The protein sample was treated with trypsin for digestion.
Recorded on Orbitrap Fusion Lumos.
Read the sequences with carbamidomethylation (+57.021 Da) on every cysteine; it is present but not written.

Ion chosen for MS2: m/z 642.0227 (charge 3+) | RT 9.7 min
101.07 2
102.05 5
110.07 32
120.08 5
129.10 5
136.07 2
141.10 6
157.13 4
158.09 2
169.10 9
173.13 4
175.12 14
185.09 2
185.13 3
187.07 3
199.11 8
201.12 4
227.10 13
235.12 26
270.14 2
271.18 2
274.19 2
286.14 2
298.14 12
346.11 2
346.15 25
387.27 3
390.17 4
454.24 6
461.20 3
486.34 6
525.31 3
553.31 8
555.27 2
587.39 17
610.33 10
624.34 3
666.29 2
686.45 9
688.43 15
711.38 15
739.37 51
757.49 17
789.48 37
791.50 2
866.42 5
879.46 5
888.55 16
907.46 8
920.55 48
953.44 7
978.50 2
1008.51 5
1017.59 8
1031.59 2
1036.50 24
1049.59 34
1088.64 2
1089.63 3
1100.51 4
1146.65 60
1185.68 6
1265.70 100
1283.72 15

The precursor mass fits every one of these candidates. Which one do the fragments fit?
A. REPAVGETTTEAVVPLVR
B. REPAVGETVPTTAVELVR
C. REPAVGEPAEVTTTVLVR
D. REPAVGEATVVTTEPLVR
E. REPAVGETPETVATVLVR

Option: C; peptide: REPAVGEPAEVTTTVLVR.

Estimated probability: 99%
Fragment matches: 102.05 -> immonium E | 158.09 -> y1-NH3 | 175.12 -> y1 | 274.19 -> y2 | 298.14 -> int EPA | 387.27 -> y3 | 454.24 -> b4 | 486.34 -> y4 | 525.31 -> a5 | 553.31 -> b5 | 587.39 -> y5 | 610.33 -> b6 | 688.43 -> y6 | 711.38 -> a7 | 739.37 -> b7 | 789.48 -> y7 | 879.46 -> a9 | 888.55 -> y8 | 907.46 -> b9 | 1008.51 -> a10 | 1017.59 -> y9 | 1036.50 -> b10 | 1088.64 -> y10 | 1185.68 -> y11